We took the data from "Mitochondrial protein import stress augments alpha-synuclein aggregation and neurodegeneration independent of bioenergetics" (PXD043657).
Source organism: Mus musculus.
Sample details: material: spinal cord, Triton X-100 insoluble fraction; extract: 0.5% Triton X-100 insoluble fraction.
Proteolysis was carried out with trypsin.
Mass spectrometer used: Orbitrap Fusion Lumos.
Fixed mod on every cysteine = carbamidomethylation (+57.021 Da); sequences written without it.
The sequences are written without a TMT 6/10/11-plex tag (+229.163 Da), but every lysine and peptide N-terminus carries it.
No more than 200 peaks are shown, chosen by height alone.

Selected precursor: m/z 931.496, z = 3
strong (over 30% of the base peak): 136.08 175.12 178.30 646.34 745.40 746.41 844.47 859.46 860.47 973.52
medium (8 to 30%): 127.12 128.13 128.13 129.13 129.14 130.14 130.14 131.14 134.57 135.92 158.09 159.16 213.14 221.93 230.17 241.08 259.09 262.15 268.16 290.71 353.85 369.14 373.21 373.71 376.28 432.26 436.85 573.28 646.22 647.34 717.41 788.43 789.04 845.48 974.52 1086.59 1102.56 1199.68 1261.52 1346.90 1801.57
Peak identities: y1 175.12, y2 262.15, y4 432.26, y7 788.43, y8 859.46, y10 1086.59, y11 1199.68, b4 646.34, b5 745.40, b6 844.47, b7 973.52, b8 1102.56, y1-17 158.09, a5 717.41, EE-18 internal 241.08, EE internal 259.09, immonium Y 136.08, whole tag 230.17, reporter 127.12, reporter 128.13, reporter 128.13, reporter 129.13, reporter 129.14, reporter 130.14, reporter 130.14, reporter 131.14, b4 M+1 647.34, b5 M+1 746.41, b6 M+1 845.48, y8 M+1 860.47, b7 M+1 974.52
Ranked matches: {"SNSQVVEEQSYLLNIAEVQAVSR": "99%"}
PTMs: only the fixed ones | Protein's organism: Mus musculus | Order not shown by the fragments: S1-Q4, Q9-L12, N14-I15, E17-Q19, A20-V21